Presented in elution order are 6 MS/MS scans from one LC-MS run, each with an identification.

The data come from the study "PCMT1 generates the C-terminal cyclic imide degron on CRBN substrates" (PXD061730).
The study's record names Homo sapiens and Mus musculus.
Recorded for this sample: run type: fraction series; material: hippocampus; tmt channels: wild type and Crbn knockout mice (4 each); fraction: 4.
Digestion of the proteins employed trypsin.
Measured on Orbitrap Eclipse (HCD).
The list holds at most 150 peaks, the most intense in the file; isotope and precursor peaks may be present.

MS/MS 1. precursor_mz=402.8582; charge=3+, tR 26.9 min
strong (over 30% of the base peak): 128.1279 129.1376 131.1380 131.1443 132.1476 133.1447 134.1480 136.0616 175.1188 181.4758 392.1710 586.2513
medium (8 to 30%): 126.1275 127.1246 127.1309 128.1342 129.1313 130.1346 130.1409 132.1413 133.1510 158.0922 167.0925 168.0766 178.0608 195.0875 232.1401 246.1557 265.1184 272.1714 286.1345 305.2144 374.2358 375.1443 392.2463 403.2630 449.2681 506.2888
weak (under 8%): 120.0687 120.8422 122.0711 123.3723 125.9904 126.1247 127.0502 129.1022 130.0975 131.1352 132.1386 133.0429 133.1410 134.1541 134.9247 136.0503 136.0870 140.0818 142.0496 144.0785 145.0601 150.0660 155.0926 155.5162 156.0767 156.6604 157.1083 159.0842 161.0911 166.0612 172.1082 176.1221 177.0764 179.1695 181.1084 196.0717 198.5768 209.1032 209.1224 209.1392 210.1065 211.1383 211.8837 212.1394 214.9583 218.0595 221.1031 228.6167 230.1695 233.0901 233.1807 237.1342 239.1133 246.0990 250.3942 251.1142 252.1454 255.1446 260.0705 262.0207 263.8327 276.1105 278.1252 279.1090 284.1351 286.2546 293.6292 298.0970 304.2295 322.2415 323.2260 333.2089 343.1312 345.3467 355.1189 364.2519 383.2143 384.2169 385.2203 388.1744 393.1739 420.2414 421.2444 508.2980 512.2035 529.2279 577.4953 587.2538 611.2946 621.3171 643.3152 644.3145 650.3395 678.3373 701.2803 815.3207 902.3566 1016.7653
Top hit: (tmtpro)-SGGDGHC(cam)GR
Reliability: 99%
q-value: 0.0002
Neutral mass: 1205.553 Da
Peak labels: reporter at 133.1447, y3 at 392.1710, y1 at 175.1188, reporter at 134.1480, reporter at 131.1443, reporter at 132.1476, reporter at 131.1380, y5 at 586.2513, reporter at 128.1279, reporter at 129.1376, reporter at 130.1346, reporter at 132.1413, reporter at 133.1510, reporter at 126.1275, reporter at 129.1313, reporter at 127.1246, reporter at 130.1409, reporter at 128.1342, y1-NH3 at 158.0922, reporter at 127.1309, y2 at 232.1401, y4++ at 265.1184, tag ion at 305.2144, b2 at 449.2681, y3-NH3 at 375.1443, b1 at 392.2463, b3 at 506.2888, y1 iso1 at 176.1221, y4 at 529.2279, y5 iso1 at 587.2538, b5 at 678.3373, y3 iso1 at 393.1739, internal GHC(cam) at 355.1189, reporter at 133.1410, y4-NH3 at 512.2035, b4 at 621.3171, y8 at 815.3207, a1 at 364.2519, y5++ at 293.6292, y6 at 701.2803, immonium C(cam) at 133.0429, a5 at 650.3395, y1-H2O at 157.1083, reporter at 134.1541, reporter at 132.1386, reporter at 131.1352, reporter at 126.1247

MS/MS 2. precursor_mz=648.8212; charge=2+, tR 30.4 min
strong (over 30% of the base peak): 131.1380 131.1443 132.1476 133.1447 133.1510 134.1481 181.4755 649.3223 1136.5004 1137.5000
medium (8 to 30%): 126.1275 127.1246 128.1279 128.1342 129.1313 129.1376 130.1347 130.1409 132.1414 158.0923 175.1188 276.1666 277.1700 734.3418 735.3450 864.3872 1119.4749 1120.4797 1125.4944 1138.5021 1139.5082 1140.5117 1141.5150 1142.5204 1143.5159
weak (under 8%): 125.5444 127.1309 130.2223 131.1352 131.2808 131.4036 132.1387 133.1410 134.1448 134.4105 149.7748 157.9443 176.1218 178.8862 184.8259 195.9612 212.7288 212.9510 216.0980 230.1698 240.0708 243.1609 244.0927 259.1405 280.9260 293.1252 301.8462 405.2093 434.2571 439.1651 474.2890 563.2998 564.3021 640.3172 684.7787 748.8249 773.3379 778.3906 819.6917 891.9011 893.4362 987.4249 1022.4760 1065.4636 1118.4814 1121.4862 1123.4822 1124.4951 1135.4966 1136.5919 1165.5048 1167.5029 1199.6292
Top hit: (tmtpro)-EESQNETR
Reliability: 98%
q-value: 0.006
Neutral mass: 1295.628 Da
Peak labels: reporter at 133.1447, reporter at 134.1481, reporter at 131.1443, reporter at 133.1510, reporter at 132.1476, reporter at 131.1380, reporter at 132.1414, y2 at 276.1666, reporter at 130.1409, reporter at 128.1279, reporter at 130.1347, y1 at 175.1188, reporter at 128.1342, reporter at 126.1275, reporter at 129.1376, reporter at 129.1313, reporter at 127.1246, y6 at 734.3418, y2 iso1 at 277.1700, y1-NH3 at 158.0923, reporter at 127.1309, b2 at 563.2998, b2 iso1 at 564.3021, y3 at 405.2093, b4 at 778.3906, b1 at 434.2571, reporter at 134.1448, y2-NH3 at 259.1405, y1 iso1 at 176.1218, reporter at 133.1410, reporter at 132.1387, reporter at 131.1352

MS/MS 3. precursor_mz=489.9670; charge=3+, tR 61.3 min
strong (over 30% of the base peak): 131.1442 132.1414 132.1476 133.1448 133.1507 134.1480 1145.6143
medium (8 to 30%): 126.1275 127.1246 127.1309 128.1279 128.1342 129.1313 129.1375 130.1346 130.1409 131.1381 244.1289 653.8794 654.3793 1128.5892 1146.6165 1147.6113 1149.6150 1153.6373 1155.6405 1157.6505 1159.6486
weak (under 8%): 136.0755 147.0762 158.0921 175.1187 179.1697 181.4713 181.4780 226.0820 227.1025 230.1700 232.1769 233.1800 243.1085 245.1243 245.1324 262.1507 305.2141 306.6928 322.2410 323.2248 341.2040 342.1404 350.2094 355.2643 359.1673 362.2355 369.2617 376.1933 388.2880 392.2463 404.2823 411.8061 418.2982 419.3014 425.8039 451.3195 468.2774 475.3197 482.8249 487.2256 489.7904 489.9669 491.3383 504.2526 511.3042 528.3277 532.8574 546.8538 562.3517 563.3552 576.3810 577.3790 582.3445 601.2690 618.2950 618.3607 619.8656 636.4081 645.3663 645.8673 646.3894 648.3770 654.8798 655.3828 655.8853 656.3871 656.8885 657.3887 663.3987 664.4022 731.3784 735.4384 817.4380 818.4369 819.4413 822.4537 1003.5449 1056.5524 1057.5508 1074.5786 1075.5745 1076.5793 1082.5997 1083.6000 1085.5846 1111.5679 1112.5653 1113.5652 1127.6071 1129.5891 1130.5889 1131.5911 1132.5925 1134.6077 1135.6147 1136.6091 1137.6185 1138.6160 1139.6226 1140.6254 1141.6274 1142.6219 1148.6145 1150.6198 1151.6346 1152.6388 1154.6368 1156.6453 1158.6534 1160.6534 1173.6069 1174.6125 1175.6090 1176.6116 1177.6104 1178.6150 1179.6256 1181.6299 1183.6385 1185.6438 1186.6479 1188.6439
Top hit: (tmtpro)-K(tmtpro)LNQNSR
Reliability: 90%
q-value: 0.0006
Neutral mass: 1466.879 Da
Peak labels: reporter at 133.1448, reporter at 131.1442, reporter at 133.1507, reporter at 134.1480, reporter at 132.1476, reporter at 132.1414, reporter at 131.1381, reporter at 130.1346, reporter at 129.1375, reporter at 128.1279, reporter at 128.1342, reporter at 126.1275, reporter at 130.1409, reporter at 129.1313, reporter at 127.1246, reporter at 127.1309, y1 at 175.1187, b1++ at 369.2617, y6 at 731.3784, prec+++ at 489.9669, tag ion at 305.2141, b3++ at 482.8249, y5 at 618.2950, y4 at 504.2526, y5-NH3 at 601.2690, y1-NH3 at 158.0921, y2 at 262.1507, b2++ at 425.8039, y3-NH3 at 359.1673, y3 at 376.1933, b4++ at 546.8538, y2-NH3 at 245.1243, y4-NH3 at 487.2256

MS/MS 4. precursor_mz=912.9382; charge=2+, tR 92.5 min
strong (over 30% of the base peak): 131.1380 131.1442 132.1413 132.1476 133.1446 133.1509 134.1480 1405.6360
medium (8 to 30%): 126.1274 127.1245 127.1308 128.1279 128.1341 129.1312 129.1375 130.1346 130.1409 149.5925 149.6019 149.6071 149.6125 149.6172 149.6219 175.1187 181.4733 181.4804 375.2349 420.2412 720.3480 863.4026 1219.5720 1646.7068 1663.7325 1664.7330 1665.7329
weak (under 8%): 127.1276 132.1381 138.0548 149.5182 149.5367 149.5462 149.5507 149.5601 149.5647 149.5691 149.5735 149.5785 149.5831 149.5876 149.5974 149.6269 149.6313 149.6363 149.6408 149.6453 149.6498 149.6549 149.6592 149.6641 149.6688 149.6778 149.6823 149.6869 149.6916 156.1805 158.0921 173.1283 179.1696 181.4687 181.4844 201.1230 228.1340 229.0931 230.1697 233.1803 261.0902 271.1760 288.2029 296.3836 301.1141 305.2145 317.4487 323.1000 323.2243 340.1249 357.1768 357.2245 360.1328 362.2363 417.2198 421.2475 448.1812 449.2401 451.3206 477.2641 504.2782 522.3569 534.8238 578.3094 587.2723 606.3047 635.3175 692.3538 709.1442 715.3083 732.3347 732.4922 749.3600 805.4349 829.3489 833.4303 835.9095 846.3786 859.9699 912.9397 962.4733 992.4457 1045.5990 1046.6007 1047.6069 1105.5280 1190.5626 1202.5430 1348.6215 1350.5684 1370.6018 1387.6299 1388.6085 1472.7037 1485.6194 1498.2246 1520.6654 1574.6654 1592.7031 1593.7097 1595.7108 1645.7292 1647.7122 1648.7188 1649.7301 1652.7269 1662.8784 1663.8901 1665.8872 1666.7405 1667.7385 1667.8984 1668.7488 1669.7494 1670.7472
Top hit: (tmtpro)-DGENLENNMESLR
Reliability: 99%
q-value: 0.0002
Neutral mass: 1823.862 Da
Peak labels: reporter at 133.1446, y12 at 1405.6360, reporter at 131.1442, reporter at 134.1480, reporter at 132.1476, reporter at 133.1509, reporter at 132.1413, reporter at 131.1380, reporter at 130.1409, reporter at 128.1279, y1 at 175.1187, reporter at 130.1346, y3 at 375.2349, y7 at 863.4026, reporter at 129.1375, reporter at 126.1274, reporter at 129.1312, b4 at 720.3480, reporter at 127.1308, y10 at 1219.5720, reporter at 127.1245, b1 at 420.2412, reporter at 128.1341, b6 at 962.4733, y6-NH3 at 732.3347, prec++ at 912.9397, b5 at 833.4303, y9 at 1105.5280, b3 at 606.3047, y10-NH3 at 1202.5430, y1-NH3 at 158.0921, internal SL-CO at 173.1283, y5 at 635.3175, y12-NH3 at 1388.6085, tag ion at 305.2145, y6 at 749.3600, y8 at 992.4457, y2 at 288.2029, y4 at 504.2782, internal NN at 229.0931, internal GEN at 301.1141, y12-H2O at 1387.6299, y7-NH3 at 846.3786, internal ME at 261.0902, a3 at 578.3094, b8 at 1190.5626, y11 at 1348.6215, a5 at 805.4349, internal SL at 201.1230, y2-NH3 at 271.1760, a4 at 692.3538, reporter at 132.1381, internal NL at 228.1340, b2 at 477.2641, internal ENL at 357.1768, reporter at 127.1276, b1 iso1 at 421.2475, y3-H2O at 357.2245, internal NNM at 360.1328

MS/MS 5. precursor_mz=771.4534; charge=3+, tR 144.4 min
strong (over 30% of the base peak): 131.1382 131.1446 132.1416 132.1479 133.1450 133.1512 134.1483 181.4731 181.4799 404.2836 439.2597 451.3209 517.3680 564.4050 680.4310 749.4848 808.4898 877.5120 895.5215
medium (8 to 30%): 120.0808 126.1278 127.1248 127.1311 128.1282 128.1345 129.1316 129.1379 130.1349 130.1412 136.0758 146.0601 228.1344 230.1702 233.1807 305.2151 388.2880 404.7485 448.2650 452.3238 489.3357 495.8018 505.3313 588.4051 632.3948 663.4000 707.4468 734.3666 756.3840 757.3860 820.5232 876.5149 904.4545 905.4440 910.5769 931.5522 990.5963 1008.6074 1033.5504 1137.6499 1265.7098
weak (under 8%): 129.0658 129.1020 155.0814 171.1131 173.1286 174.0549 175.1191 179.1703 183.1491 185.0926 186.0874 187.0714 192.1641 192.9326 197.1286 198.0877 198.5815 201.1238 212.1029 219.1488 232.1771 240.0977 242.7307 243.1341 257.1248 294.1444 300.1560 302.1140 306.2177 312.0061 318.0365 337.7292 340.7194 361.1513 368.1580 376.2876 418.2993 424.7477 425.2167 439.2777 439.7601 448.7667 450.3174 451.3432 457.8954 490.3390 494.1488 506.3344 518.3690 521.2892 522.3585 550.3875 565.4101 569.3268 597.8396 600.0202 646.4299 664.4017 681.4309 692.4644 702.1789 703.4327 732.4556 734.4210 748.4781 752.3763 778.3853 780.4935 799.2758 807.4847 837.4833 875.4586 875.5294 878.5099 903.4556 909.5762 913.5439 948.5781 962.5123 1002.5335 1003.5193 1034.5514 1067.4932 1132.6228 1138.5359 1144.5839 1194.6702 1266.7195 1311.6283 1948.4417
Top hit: (tmtpro)-VIYQSLEGAVQAGQLK(tmtpro)
Reliability: 99%
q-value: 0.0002
Neutral mass: 2311.338 Da
Peak labels: reporter at 133.1450, y1 at 451.3209, b2 at 517.3680, reporter at 134.1483, b5-H2O at 877.5120, reporter at 131.1446, reporter at 132.1479, b1 at 404.2836, b5 at 895.5215, b3 at 680.4310, reporter at 131.1382, y4 at 749.4848, reporter at 132.1416, reporter at 133.1512, b4 at 808.4898, y2 at 564.4050, reporter at 130.1349, reporter at 130.1412, reporter at 128.1282, reporter at 129.1379, reporter at 129.1316, tag ion at 305.2151, reporter at 128.1345, reporter at 126.1278, immonium Y at 136.0758, reporter at 127.1248, y5 at 820.5232, reporter at 127.1311, b7 at 1137.6499, internal VQ at 228.1344, y1 iso1 at 452.3238, y6-NH3 at 931.5522, b9 at 1265.7098, b6 at 1008.6074, b6-H2O at 990.5963, internal GA at 129.0658, b8 at 1194.6702, internal QAG at 257.1248, internal SL at 201.1238, internal SL-CO at 173.1286, internal EG at 187.0714, a1 at 376.2876, y4-NH3 at 732.4556, b5-H2O iso1 at 878.5099, internal AV at 171.1131, internal LEG at 300.1560, y3 at 692.4644, a4 at 780.4935, internal LE at 243.1341, y6 at 948.5781, y2 iso1 at 565.4101, b3 iso1 at 681.4309, b9 iso1 at 1266.7195, b2 iso1 at 518.3690, internal GQ at 186.0874, tag ion iso1 at 306.2177

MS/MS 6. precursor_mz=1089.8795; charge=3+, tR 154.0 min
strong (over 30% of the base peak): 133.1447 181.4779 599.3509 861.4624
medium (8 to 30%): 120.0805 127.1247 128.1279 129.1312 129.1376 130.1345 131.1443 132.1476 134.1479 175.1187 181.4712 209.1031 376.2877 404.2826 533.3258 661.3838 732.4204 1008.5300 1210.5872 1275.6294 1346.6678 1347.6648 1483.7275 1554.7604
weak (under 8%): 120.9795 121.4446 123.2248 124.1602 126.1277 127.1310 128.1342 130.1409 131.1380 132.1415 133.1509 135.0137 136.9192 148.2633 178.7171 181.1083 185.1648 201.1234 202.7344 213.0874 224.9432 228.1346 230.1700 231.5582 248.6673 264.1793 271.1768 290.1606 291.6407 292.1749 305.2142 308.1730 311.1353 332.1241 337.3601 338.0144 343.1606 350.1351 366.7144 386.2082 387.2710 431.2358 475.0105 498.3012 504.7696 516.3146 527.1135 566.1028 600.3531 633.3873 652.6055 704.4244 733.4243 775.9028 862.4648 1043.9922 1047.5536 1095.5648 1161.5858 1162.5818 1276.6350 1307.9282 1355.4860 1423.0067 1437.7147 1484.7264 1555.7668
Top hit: (tmtpro)-VEQAEFSDLNLVAHANGGFSVDM(ox)EVLR
Reliability: 90%
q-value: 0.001
Neutral mass: 3266.617 Da
Peak labels: b5 at 861.4624, reporter at 133.1447, y5-CH4SO at 599.3509, b4 at 732.4204, b8 at 1210.5872, b3 at 661.3838, b1 at 404.2826, immonium F at 120.0805, y1 at 175.1187, y13-CH4SO at 1346.6678, y15-CH4SO at 1554.7604, y12-CH4SO at 1275.6294, y13-CH4SO iso1 at 1347.6648, b6 at 1008.5300, reporter at 128.1279, b2 at 533.3258, reporter at 131.1443, reporter at 129.1312, reporter at 132.1476, reporter at 129.1376, y14-CH4SO at 1483.7275, reporter at 134.1479, reporter at 130.1345, reporter at 127.1247, a1 at 376.2877, y3 at 387.2710, y11-CH4SO at 1161.5858, reporter at 128.1342, b5 iso1 at 862.4648, tag ion at 305.2142, reporter at 126.1277, reporter at 127.1310, reporter at 130.1409, y15-CH4SO iso1 at 1555.7668, y12-CH4SO iso1 at 1276.6350, b10 at 1437.7147, b7 at 1095.5648, reporter at 133.1509, y11-CH4SO iso1 at 1162.5818, reporter at 132.1415, reporter at 131.1380, y5-CH4SO iso1 at 600.3531, internal FSD-H2O at 332.1241, y2-NH3 at 271.1768, b4 iso1 at 733.4243, internal FSD at 350.1351, y4 at 516.3146, y4-H2O at 498.3012, a3 at 633.3873, internal VAH at 308.1730, y14-CH4SO iso1 at 1484.7264, a4 at 704.4244, internal DLN at 343.1606